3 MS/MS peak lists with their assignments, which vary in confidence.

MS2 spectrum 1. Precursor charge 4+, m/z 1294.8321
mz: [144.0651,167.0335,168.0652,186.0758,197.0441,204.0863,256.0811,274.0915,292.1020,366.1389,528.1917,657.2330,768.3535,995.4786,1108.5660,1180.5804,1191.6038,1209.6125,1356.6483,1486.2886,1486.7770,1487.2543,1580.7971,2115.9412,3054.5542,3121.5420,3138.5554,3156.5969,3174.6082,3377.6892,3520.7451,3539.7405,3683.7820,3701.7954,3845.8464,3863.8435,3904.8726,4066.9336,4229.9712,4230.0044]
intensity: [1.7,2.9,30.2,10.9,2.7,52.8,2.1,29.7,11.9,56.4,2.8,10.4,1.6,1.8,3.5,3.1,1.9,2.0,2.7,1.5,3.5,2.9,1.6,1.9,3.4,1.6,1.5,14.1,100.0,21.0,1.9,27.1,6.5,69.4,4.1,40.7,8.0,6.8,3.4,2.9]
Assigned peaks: nothing assigned
Proposed peptides: no confident match
Neutral mass: 5175.299 Da

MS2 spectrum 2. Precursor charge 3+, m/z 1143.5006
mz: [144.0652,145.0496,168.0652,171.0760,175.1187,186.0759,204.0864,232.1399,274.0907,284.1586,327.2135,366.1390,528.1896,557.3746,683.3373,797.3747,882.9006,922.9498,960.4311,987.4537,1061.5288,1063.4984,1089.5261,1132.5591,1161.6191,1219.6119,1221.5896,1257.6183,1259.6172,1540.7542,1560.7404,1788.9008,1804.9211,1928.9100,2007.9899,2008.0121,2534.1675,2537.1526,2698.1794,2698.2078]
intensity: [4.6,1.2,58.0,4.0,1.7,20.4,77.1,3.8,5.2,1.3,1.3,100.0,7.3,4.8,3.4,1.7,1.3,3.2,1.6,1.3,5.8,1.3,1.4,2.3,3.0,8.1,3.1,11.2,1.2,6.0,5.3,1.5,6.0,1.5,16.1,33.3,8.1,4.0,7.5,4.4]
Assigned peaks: 144.0652 is HexNAc fragment, 168.0652 is HexNAc-2H2O, 175.1187 is y1, 186.0759 is HexNAc-H2O, 204.0864 is HexNAc, 232.1399 is y2, 366.1390 is HexHexNAc, 528.1896 is Hex2HexNAc, 557.3746 is y5, 1061.5288 is y10, 1132.5591 is y11, 1219.6119 is y12, 1560.7404 is y16-NH3, 1804.9211 is Y0, 2008.0121 is Y1
Proposed peptides: {"LN[Glycan:HexNAc4Hex5]TTGVSAGC[Carbamidomethyl]TADLLVGR with an M+1 precursor": 0.90}
Formula: C136H231N27O72S
Explained intensity: 78%
Source protein: Laminin subunit alpha-5 (LAMA5, O15230)
Protein's organism: Homo sapiens
Neutral mass: 3427.480 Da (M+1 peak)

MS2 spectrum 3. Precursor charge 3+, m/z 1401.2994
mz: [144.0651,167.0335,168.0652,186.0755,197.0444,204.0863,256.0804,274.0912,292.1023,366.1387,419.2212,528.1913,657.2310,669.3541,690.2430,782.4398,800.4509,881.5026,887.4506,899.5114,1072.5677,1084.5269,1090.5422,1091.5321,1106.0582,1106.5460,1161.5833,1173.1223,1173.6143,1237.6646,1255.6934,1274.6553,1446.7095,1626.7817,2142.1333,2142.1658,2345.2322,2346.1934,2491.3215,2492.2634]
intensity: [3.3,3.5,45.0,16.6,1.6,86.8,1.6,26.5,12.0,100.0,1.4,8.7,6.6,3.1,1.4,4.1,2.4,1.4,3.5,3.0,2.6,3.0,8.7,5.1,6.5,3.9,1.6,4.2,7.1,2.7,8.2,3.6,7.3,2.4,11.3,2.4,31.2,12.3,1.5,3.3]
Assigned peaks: nothing assigned
Proposed peptides: no confident match
Neutral mass: 4200.876 Da

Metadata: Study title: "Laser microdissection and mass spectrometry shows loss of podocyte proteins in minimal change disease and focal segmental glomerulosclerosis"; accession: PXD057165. The sample derives from Homo sapiens. FFPE kidney sections on PEN slides, deparaffinized; glomeruli laser-microdissected; proteins extracted by heating at 98°C in Tris/zwittergent, reduced with TCEP, alkylated with iodoacetamide, digested with trypsin/LysC; label-free LC-MS/MS on Q Exactive. Sample conditions: material: kidney glomeruli (laser-microdissected, FFPE biopsy); clinical group: membranous nephropathy. Protein digestion was performed with trypsin. The instrument was Q Exactive.